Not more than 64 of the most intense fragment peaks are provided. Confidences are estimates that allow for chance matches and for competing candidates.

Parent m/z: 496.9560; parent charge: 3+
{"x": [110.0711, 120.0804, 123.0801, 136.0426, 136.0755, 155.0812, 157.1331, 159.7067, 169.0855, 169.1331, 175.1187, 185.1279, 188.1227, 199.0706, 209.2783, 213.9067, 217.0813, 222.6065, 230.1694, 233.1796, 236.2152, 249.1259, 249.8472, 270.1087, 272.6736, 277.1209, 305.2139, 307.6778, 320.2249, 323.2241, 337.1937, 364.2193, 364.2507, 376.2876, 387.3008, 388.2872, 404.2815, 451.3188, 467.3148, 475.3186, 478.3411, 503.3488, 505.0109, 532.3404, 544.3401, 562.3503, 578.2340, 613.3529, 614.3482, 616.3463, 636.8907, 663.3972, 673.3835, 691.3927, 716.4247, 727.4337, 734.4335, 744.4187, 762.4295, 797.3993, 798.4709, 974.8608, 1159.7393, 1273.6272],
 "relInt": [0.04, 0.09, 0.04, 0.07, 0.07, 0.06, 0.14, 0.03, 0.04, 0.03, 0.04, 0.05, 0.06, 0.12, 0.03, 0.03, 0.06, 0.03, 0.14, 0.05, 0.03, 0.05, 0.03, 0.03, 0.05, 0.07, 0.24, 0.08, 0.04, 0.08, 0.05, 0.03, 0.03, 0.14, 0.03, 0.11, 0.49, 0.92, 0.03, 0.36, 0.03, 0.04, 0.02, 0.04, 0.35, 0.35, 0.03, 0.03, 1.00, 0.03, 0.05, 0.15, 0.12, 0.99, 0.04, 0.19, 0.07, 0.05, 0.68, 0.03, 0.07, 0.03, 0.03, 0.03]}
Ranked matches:
1. (+304.21)-VASEALM(+31.99)K(+304.21) [probable]
Modified residues: a TMTpro tag on the N-terminus, dioxidation on M7 and a TMTpro tag on K8
Elemental formula: C52[13C]14H115N11[15N]4O20S
Calculated mass: 1487.8515 Da
Precursor error: -3.5 ppm
Backbone bonds with an ion: 7 of 7
Protein's organism: Homo sapiens
Precursor neutral mass: 1487.846 Da
What each peak is: 451.3188 -> y(1), 614.3482 -> y(2), 307.6778 -> y(2) 2+, 727.4337 -> y(3), 364.2193 -> y(3) 2+, 798.4709 -> y(4), 404.2815 -> b(1), 475.3186 -> b(2), 562.3503 -> b(3), 691.3927 -> b(4), 762.4295 -> b(5), 544.3401 -> b(3)-H2O, 673.3835 -> b(4)-H2O, 744.4187 -> b(5)-H2O, 376.2876 -> a(1), 663.3972 -> a(4), 734.4335 -> a(5), 157.1331 -> int AL-CO, 185.1279 -> int AL, 199.0706 -> int SE-H2O, 217.0813 -> int SE, 249.1259 -> int LM(+31.99)-CO, 277.1209 -> int LM(+31.99), 305.2139 -> cleaved tag

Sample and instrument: The sample comes from Homo sapiens. Proteolysis: trypsin. Spectra from Orbitrap Exploris 480, fragmentation method HCD.